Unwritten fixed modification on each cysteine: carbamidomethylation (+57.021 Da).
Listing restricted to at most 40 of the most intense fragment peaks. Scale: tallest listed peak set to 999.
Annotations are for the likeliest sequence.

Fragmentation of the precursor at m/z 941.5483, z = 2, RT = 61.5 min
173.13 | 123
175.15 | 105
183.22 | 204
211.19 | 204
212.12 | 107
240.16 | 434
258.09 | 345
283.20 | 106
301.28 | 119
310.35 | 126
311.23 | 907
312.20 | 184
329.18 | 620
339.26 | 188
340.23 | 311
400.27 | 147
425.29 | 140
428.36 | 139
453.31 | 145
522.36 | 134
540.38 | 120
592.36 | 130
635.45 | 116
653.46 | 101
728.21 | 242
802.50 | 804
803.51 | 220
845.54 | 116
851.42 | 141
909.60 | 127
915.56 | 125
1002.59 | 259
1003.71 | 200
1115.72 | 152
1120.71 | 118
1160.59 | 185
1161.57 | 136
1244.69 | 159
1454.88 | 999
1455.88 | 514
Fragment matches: 1454.88 is y13, 311.23 is b4-H2O, 802.50 is y7, 329.18 is b4, 1455.88 is y13+i, 240.16 is b3-H2O, 258.09 is b3, 1002.59 is y9, 728.21 is y13^2, 803.51 is y7+i, 1003.71 is y9+i, 1244.69 is y11, 1115.72 is y10, 400.27 is a5, 428.36 is b5, 592.36 is y5, 915.56 is y8, 301.28 is a4
Sequence: GVTAVPLEISLPLKETSK [confident]
Modified residues: none
Precursor error: -0.1 ppm
Cleavages seen: 9 of 17
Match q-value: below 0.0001
Source protein: Nascent polypeptide-associated complex subunit alpha, muscle-specific form (Naca, P70670)
Organism: Mus musculus
Residues the ladder does not order: G1-T3, P6-L7, P12-L13, K14-K18

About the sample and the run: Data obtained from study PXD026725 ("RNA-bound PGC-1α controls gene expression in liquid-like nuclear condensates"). Sample origin: Mus musculus. Enzyme used for proteolysis: trypsin. Fragment m/z values are accurate only to about 0.5.